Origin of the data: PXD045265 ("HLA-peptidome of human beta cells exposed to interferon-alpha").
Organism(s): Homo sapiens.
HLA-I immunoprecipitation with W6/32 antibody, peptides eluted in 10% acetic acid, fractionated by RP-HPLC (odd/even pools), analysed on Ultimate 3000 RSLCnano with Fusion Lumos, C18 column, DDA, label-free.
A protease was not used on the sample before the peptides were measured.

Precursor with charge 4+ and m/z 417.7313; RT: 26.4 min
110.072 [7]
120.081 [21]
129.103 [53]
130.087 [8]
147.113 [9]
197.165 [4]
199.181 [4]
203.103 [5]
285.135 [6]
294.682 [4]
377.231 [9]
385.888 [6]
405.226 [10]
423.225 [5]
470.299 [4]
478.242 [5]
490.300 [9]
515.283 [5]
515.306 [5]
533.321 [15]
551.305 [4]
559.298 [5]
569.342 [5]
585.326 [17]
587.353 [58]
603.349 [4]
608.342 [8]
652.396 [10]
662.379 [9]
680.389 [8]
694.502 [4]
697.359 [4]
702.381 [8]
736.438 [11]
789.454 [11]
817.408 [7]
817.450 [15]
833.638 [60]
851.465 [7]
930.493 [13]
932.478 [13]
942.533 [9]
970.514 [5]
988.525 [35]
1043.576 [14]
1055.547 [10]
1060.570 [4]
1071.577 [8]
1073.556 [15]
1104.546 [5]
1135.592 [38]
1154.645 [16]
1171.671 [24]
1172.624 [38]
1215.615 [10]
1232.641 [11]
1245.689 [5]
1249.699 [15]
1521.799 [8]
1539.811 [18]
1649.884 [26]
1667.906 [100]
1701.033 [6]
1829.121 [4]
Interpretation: RTFKFHDKGKFEK [99%]
PTMs: none
Elemental formula: C78H118N22O19
Calculated monoisotopic mass: 1666.8944 Da
Precursor error: +1.0 ppm
From protein: U4/U6 small nuclear ribonucleoprotein Prp3 (PRPF3, O43395)
Observed mass: 1666.896 Da
Order not shown by the fragments: R1-F3, F11-E12
Interpreted peaks: precursor 1667.91; y1-18 129.10; y9 1135.59; y8 988.53; imm(F) 120.08; b4 533.32; b6 817.45; b7 932.48; y6 736.44; a6 789.45; b3 405.23; a5 652.40; b5-18 662.38; a3 377.23; y1 147.11; b12 1521.80; b5 680.39; y5 608.34; y1-17 130.09; imm(H) 110.07; y7 851.47; y3 423.23; b10 1245.69; y8-18 970.51; b9(2+) 559.30; b4-18 515.31; b8 1060.57